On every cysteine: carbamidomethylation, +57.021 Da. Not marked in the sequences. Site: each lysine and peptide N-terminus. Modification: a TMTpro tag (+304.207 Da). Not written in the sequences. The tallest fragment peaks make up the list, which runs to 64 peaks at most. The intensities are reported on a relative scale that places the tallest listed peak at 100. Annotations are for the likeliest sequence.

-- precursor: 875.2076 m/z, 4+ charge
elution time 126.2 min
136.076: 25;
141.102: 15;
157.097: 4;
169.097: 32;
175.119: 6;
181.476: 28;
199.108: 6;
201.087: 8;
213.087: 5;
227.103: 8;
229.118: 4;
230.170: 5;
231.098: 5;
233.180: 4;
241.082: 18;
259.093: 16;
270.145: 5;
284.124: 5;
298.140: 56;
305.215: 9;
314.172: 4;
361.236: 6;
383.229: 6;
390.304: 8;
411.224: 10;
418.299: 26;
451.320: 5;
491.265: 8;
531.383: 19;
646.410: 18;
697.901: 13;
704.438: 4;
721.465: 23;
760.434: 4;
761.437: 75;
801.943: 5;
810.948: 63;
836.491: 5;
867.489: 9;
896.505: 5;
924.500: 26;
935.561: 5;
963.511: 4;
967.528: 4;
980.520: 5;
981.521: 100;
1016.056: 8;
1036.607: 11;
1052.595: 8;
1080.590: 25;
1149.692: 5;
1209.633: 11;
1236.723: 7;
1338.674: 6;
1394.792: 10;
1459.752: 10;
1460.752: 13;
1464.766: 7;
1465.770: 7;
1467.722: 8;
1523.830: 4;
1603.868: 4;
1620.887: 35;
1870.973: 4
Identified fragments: 175.12 y1 +R, 721.47 y3 +NK, 361.24 y3^2, 836.49 y4 +D, 935.56 y5 +V, 1036.61 y6 +T, 1149.69 y7 +L, 1236.72 y8 +S, 1394.79 y10 +GT, 697.90 y10^2, 1523.83 y11 +E, 1620.89 y12 +P, 810.95 y12^2, 867.49 y13^2 +L, 967.53 y15^2 +AE, 1016.06 y16^2 +P, 418.30 b1 +L, 531.38 b2 +I, 646.41 b3 +D, 761.44 b4 +D, 924.50 b5 +Y, 981.52 b6 +G, 1080.59 b7 +V, 1209.63 b8 +E, 1338.67 b9 +E, 1467.72 b10 +E, 704.44 y3-NH3, 1603.87 y12-NH3, 801.94 y12-H2O^2, 963.51 b6-H2O, 390.30 a1, 896.51 a5, 1052.60 a7, 141.10 internal-PA-CO, 157.10 internal-GV, 169.10 internal-PA, 199.11 internal-EP-CO, 201.09 internal-AE, 227.10 internal-EP, 229.12 internal-ID, 231.10 internal-EE-CO, 241.08 internal-EE-H2O, 259.09 internal-EE, 284.12 internal-PEG, 298.14 internal-EPA, 314.17 internal-AEL, 411.22 internal-PAEL, 136.08 imm Y, 305.22 cleaved tag
Best candidate: LIDDYGVEEEPAELPEGTSLTVDNKR, high, 99%
Modified residues: only the fixed ones
Monoisotopic mass: 3496.8070 Da
Explained intensity: 87%
Backbone bonds with an ion: 22 of 25
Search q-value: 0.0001
Residues the ladder does not order: A12-E13, G17-T18, N24-K25

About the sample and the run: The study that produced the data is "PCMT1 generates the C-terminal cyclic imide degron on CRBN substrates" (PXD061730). Organisms in this study: Homo sapiens and Mus musculus. Experimental condition: run type: fraction series; material: hippocampus; tmt channels: wild type and Crbn knockout mice (4 each); fraction: 14. Proteins were proteolysed with trypsin. Measured on Orbitrap Eclipse (HCD).